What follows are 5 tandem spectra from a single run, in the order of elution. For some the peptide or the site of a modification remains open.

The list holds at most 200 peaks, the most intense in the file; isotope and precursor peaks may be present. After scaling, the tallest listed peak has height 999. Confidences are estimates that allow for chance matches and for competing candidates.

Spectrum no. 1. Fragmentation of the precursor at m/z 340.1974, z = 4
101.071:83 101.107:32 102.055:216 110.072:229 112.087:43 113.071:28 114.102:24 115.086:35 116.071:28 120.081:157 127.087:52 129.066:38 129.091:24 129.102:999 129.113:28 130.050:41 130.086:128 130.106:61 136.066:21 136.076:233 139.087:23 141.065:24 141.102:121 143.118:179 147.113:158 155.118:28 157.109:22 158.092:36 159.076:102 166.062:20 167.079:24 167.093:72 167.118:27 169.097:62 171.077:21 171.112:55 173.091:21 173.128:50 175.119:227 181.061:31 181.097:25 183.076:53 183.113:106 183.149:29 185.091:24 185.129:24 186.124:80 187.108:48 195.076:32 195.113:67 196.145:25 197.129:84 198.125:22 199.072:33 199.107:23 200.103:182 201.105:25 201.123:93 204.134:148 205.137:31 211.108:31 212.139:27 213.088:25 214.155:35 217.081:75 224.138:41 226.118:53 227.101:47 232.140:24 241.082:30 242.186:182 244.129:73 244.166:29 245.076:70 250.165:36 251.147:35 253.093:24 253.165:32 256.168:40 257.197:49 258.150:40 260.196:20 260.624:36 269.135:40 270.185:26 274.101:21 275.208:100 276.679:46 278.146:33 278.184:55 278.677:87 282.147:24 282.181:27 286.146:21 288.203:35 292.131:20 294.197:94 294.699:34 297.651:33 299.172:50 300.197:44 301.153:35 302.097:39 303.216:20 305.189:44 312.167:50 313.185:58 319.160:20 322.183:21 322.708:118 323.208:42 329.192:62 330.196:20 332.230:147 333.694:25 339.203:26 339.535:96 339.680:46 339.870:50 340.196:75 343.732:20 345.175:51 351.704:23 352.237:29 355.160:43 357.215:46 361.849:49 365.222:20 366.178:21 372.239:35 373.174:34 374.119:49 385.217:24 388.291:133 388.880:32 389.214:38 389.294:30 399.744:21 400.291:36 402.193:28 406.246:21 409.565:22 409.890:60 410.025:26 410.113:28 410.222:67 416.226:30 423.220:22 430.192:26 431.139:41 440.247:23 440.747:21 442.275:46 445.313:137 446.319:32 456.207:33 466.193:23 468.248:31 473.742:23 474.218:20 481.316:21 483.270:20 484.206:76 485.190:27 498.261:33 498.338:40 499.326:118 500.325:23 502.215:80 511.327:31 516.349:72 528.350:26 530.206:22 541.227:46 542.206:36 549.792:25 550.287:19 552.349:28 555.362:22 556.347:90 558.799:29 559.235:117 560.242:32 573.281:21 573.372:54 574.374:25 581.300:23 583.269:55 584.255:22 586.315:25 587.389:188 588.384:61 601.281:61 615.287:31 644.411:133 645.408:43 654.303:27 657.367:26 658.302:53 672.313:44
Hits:
#1 LKDE[+57.0215]EVAQLKK (30%)
#2 LKDEE[+57.0215]VAQLKK (30%)
#3 [+57.0215]-LKDEEVAQLKK (10%)
#4 LKD[+57.0215]EEVAQLKK (5%)
Positional isomers that this scan does not fully resolve.
Assignments for the leading candidate:
- imm Q, 101.07
- imm K, 101.11
- imm E, 102.06
- y1-H2O, 129.10
- y1-NH3, 130.09
- y1, 147.11
- b2, 242.19
- y4-NH3++, 250.17
- y8++++, 251.15
- y2-H2O, 257.20
- y2, 275.21
- y5++, 294.20
- y5++ M+1, 294.70
- precursor++++, 340.20
- y6++, 343.73
- b3, 357.22
- y3, 388.29
- y3 M+1, 389.29
- y7-NH3++, 399.74
- y4-H2O, 498.34
- y4-NH3, 499.33
- y4-NH3 M+1, 500.33
- y4, 516.35
- y9-H2O++, 549.79
- y9++, 558.80
- y5, 587.39
- b5-H2O, 654.30
- b5, 672.31

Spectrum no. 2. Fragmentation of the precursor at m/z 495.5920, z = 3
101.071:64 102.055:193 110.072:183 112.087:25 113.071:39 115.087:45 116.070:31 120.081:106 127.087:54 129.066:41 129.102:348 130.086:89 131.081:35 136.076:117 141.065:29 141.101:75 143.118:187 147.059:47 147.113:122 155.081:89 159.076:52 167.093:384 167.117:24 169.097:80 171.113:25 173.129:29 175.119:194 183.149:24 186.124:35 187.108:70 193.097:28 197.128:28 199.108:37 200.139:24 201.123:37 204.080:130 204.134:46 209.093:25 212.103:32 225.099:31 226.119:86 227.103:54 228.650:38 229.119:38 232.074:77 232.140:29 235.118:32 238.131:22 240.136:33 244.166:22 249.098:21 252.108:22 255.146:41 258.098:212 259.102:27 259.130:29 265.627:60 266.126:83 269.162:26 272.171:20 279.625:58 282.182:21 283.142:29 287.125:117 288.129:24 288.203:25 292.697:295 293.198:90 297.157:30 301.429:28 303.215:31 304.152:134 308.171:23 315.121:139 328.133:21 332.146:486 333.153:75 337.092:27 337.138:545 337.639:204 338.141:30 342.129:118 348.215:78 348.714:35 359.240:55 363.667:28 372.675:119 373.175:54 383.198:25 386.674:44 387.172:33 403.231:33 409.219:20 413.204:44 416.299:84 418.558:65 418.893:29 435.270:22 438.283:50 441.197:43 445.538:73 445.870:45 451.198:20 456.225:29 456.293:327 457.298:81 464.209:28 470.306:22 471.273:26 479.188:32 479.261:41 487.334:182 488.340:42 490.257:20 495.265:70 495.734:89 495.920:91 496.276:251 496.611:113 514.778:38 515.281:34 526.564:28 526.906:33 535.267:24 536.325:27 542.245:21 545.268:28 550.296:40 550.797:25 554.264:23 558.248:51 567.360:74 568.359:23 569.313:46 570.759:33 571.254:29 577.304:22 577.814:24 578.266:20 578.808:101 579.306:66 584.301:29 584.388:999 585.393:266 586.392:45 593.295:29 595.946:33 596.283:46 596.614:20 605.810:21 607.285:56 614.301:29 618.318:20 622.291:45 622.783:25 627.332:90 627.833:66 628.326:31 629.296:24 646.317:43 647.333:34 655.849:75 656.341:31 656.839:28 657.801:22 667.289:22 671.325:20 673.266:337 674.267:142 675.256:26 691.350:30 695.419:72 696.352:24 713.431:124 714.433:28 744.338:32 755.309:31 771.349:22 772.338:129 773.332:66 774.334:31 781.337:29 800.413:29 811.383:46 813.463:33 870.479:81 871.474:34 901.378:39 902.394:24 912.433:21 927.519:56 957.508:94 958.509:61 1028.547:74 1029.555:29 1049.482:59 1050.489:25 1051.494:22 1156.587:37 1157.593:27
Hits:
#1 HH[+57.0215]PEDVEPALRK (30%)
#2 [+57.0215]-HHPEDVEPALRK (25%)
#3 H[+57.0215]HPEDVEPALRK (20%)
Positional isomers that this scan does not fully resolve.
Assignments for the leading candidate:
- imm E, 102.06
- imm H, 110.07
- imm R-NH3, 112.09
- y1-H2O, 129.10
- y1-NH3, 130.09
- PA-CO internal, 141.10
- y1, 147.11
- PA internal, 169.10
- PE-CO internal, 199.11
- y3-NH3++, 200.14
- VE-CO internal, 201.12
- PE-H2O internal, 209.09
- PE internal, 227.10
- VE internal, 229.12
- b4++, 279.63
- PAL internal, 282.18
- y5++, 292.70
- y5++ M+1, 293.20
- y2, 303.22
- a2, 304.15
- b5-H2O++, 328.13
- b2, 332.15
- b2 M+1, 333.15
- b5++, 337.14
- b5++ M+1, 337.64
- b5++ M+2, 338.14
- PED internal, 342.13
- y6-H2O++, 348.22
- y6-H2O++ M+1, 348.71
- b6++, 386.67
- b6++ M+1, 387.17
- y3, 416.30
- PALR internal, 438.28
- PEDV internal, 441.20
- b7++, 451.20
- y4-NH3, 470.31
- y4, 487.33
- y4 M+1, 488.34
- b4, 558.25
- y5-NH3, 567.36
- y5-NH3 M+1, 568.36
- y5, 584.39
- y5 M+1, 585.39
- y5 M+2, 586.39
- PEDVEP internal, 667.29
- b5, 673.27
- b5 M+1, 674.27
- y6-H2O, 695.42
- y6, 713.43
- y6 M+1, 714.43
- a6, 744.34
- b6, 772.34
- b7, 901.38
- y8, 927.52

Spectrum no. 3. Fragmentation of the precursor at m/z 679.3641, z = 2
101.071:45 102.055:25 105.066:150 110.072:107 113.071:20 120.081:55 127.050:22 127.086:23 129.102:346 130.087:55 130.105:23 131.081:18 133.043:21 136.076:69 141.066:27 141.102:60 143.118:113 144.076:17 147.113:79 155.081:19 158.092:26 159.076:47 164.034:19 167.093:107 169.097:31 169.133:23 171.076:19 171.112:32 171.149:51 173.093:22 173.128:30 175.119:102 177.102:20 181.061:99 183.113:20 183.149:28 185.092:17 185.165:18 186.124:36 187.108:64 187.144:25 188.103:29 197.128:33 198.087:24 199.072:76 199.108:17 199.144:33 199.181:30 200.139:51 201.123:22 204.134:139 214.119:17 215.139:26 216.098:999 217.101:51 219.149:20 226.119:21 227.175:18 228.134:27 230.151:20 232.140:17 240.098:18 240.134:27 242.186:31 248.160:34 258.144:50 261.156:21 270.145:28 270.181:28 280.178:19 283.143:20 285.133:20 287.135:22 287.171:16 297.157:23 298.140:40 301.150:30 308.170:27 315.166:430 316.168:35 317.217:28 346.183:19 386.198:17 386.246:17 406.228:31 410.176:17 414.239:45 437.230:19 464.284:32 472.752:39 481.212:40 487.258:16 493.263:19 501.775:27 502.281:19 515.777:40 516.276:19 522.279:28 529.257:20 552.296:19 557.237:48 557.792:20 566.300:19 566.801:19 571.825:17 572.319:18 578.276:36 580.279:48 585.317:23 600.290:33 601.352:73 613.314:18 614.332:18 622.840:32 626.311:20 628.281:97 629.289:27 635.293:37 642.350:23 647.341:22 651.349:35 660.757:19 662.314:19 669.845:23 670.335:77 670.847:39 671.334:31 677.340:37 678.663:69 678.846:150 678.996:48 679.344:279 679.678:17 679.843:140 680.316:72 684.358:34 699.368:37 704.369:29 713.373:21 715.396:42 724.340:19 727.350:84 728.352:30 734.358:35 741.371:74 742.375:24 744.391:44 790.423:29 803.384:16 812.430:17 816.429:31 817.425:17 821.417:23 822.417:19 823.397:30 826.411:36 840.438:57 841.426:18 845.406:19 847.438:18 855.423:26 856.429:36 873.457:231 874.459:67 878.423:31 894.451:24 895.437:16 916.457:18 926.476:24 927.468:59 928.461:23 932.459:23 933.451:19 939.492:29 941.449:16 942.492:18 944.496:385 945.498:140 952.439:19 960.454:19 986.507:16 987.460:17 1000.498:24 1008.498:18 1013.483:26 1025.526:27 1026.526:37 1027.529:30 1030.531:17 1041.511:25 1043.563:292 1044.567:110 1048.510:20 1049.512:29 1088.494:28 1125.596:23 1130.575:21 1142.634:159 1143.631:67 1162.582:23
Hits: unidentified

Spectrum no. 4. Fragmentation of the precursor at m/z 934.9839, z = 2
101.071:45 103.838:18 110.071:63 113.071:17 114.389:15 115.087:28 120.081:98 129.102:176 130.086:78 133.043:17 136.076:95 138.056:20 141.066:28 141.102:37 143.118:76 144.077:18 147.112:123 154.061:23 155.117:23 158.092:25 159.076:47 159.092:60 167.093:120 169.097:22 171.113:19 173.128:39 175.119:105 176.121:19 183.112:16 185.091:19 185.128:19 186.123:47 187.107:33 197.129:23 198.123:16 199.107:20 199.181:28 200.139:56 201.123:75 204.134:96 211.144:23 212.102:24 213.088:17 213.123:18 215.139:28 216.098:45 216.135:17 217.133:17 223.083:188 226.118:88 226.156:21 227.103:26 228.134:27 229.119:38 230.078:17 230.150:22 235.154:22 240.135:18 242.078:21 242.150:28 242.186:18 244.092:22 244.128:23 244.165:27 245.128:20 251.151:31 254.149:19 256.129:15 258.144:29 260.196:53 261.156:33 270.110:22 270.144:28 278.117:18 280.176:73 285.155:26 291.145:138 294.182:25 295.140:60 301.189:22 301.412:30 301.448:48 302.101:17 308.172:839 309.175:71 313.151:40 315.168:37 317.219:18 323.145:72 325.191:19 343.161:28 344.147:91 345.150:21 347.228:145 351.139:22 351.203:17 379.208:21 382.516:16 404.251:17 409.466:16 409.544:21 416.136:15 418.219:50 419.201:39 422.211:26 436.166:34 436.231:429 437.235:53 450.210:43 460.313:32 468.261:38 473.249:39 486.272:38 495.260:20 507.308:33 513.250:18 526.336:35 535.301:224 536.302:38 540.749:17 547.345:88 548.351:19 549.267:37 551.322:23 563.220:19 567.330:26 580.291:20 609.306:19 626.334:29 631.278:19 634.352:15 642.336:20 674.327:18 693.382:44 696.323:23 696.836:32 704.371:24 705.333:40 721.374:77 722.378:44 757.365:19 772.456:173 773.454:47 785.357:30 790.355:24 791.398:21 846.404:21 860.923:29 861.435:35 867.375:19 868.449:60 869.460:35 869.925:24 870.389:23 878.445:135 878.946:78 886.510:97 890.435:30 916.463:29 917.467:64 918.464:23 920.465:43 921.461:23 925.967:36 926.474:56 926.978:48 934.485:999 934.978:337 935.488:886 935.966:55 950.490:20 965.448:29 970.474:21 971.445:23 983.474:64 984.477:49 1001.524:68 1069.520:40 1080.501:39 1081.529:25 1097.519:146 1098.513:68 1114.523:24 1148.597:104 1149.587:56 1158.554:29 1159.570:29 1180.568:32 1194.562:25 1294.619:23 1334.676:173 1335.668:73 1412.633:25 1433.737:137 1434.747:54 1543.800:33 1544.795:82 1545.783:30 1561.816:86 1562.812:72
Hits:
#1 IH[+57.0215]QVWFDNPQSISLK (75%)
Assignments:
- imm Q, 101.07
- imm H, 110.07
- imm F, 120.08
- y1-H2O, 129.10
- y1-NH3, 130.09
- y1, 147.11
- imm W, 159.09
- SI-CO internal, 173.13
- SI-H2O internal, 183.11
- PQ-CO internal, 198.12
- QV-CO internal, 200.14
- SI internal, 201.12
- NP internal, 212.10
- QS internal, 216.10
- PQ internal, 226.12
- QV internal, 228.13
- DN internal, 230.08
- y2-H2O, 242.19
- y2, 260.20
- a2, 280.18
- PQS-H2O internal, 295.14
- b2, 308.17
- b2 M+1, 309.18
- PQS internal, 313.15
- H[+57.0215]Q internal, 323.15
- y3, 347.23
- b3-H2O, 418.22
- b3-NH3, 419.20
- b3, 436.23
- b3 M+1, 437.24
- y4, 460.31
- a4, 507.31
- b4, 535.30
- b4 M+1, 536.30
- b8-NH3++, 540.75
- y5, 547.35
- y5 M+1, 548.35
- b8++, 549.27
- a5, 693.38
- b11-H2O++, 696.32
- b11++, 705.33
- b5, 721.37
- b5 M+1, 722.38
- y7, 772.46
- y7 M+1, 773.45
- b6, 868.45
- b6 M+1, 869.46
- y14-NH3++, 869.93
- y14++, 878.45
- y14++ M+1, 878.95
- y8, 886.51
- precursor-NH3++, 926.47
- precursor-NH3++ M+1, 926.98
- b7, 983.47
- b7 M+1, 984.48
- y9, 1001.52
- a8, 1069.52
- b8-NH3, 1080.50
- b8, 1097.52
- b8 M+1, 1098.51
- y10, 1148.60
- b9, 1194.56
- y11, 1334.68
- y11 M+1, 1335.67
- y12, 1433.74
- y12 M+1, 1434.75
- y13-H2O, 1543.80
- y13-NH3, 1544.80
- y13, 1561.82
- y13 M+1, 1562.81

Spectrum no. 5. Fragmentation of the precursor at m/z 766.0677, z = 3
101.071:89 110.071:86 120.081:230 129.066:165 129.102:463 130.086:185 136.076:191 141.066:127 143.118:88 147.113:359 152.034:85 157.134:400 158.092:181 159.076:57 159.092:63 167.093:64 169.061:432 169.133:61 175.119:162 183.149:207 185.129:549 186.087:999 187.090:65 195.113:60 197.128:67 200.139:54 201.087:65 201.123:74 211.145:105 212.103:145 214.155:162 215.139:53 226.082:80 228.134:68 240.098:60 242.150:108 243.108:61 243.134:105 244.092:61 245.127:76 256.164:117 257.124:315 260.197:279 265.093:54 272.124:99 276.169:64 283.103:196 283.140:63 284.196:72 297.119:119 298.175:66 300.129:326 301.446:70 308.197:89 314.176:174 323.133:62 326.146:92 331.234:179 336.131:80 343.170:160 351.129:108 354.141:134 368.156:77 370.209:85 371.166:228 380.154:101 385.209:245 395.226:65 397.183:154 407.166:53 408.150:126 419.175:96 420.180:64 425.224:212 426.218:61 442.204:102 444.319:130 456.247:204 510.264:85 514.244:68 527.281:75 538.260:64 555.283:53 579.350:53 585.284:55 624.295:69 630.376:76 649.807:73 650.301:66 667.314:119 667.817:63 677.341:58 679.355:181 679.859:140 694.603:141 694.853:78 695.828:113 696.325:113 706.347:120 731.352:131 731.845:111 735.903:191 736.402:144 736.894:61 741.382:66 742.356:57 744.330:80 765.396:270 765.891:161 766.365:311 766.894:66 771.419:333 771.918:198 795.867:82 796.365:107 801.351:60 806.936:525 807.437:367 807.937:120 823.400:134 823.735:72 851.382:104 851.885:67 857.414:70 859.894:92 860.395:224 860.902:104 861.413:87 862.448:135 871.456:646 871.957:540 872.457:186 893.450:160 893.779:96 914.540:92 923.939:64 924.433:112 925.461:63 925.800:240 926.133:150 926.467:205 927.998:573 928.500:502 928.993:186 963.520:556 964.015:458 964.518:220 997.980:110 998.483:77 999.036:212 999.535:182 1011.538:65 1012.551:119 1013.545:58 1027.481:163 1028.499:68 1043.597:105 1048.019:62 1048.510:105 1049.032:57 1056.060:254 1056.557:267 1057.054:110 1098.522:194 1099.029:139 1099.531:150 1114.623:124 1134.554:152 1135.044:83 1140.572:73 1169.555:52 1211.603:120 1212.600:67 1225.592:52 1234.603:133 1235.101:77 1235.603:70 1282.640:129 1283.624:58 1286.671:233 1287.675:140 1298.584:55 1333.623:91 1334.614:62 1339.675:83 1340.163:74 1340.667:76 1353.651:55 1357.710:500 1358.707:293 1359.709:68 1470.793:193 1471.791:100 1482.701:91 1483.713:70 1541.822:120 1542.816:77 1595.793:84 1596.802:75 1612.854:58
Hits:
#1 GQNAALEAAIAD[+57.0215]AEQRGELAIK (90%)
Formula: C96H162N30O35
Intensity explained: 54%
Organism: Equus caballus
Assignments:
- imm Q, 101.07
- y1-H2O, 129.10
- y1-NH3, 130.09
- y1, 147.11
- AL-CO internal, 157.13
- a2, 158.09
- b2-NH3, 169.06
- AL internal, 185.13
- b2, 186.09
- b2 M+1, 187.09
- EA internal, 201.09
- LE-CO internal, 215.14
- QN internal, 243.11
- LE internal, 243.13
- AD[+57.0215] internal, 244.09
- AAL internal, 256.16
- NAA internal, 257.12
- y2, 260.20
- EAA internal, 272.12
- b3-NH3, 283.10
- b3, 300.13
- y3, 331.23
- a4, 343.17
- b4-NH3, 354.14
- NAAL internal, 370.21
- b4, 371.17
- AALE internal, 385.21
- b5, 442.20
- y4, 444.32
- b6-NH3, 538.26
- b6, 555.28
- y6, 630.38
- y12++, 679.36
- y12++ M+1, 679.86
- y13++, 735.90
- y13++ M+1, 736.40
- y14++, 771.42
- y14++ M+1, 771.92
- y15++, 806.94
- y15++ M+1, 807.44
- y15++ M+2, 807.94
- y16-H2O++, 862.45
- y16++, 871.46
- y16++ M+1, 871.96
- y16++ M+2, 872.46
- y8, 914.54
- y17++, 928.00
- y17++ M+1, 928.50
- y18++, 963.52
- y18++ M+1, 964.02
- y18++ M+2, 964.52
- y19++, 999.04
- y19++ M+1, 999.54
- y20++, 1056.06
- y20++ M+1, 1056.56
- y20++ M+2, 1057.05
- y10, 1114.62
- y11, 1286.67
- y11 M+1, 1287.68
- y12, 1357.71
- y12 M+1, 1358.71
- y12 M+2, 1359.71
- y13, 1470.79
- y13 M+1, 1471.79
- y14, 1541.82
- y14 M+1, 1542.82
- y15, 1612.85

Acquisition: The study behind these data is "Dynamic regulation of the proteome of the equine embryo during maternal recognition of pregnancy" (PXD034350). Taxon: Equus caballus. The protease here was trypsin. Peptides were fragmented with HCD and the spectra were recorded on Q Exactive HF.